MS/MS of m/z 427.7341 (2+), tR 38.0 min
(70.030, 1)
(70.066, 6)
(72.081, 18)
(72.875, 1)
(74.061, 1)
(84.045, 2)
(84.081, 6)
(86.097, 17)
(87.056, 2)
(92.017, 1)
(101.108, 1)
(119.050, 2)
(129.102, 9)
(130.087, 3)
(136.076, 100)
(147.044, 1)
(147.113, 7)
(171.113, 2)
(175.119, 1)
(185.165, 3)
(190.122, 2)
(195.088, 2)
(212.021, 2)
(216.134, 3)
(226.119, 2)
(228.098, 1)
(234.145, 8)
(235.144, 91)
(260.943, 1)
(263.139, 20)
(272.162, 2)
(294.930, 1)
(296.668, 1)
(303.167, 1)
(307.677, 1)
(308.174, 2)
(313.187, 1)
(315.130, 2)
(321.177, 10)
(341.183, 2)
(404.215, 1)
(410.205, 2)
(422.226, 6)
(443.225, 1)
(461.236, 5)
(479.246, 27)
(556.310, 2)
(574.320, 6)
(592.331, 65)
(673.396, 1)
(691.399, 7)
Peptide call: YVIGTSSK (prob. 0.99)
Modifications: none; Monoisotopic mass: 853.4545 Da; Mass error: -1.0 ppm; Intensity explained: 90%; Backbone bonds with an ion: 7 of 7; From protein: Large ribosomal subunit protein eL6 (RpL6, Q9V9W3); Location: 163-170; Organism: Drosophila melanogaster; Precursor neutral mass: 853.454 Da; Stretches of unproven order: none
Fragment annotation:
72.081: imm. V
74.061: imm. T
84.081: imm. K-NH3
86.097: imm. L/I
101.108: imm. K
129.102: y1-H2O
130.087: y1-NH3
136.076: imm. Y
147.113: y1
171.113: int. IG
216.134: y2-H2O
234.145: y2
235.144: a2
263.139: b2
272.162: int. IGT
296.668: y6++
303.167: y3-H2O
321.177: y3
404.215: y4-H2O
422.226: y4
461.236: y5-H2O
479.246: y5
574.320: y6-H2O
592.331: y6
691.399: y7

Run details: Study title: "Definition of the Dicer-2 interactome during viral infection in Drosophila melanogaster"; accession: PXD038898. Source species: Drosophila melanogaster. The study maps in vivo protein partners of Dicer-2 in adult fruit flies by anti-GFP immunoprecipitation and mass spectrometry. Dicer-2 null flies complemented with wild-type, helicase-mutant or RNase III-mutant GFP::Dicer-2 were compared with control lines (wild-type and GFP-expressing) after mock (TRIS) or Drosophila C virus injection, in triplicate. Sample conditions: material: whole adult flies; extract: anti-GFP immunoprecipitate. Protein digestion was performed with trypsin. The mass spectrometer was Q Exactive.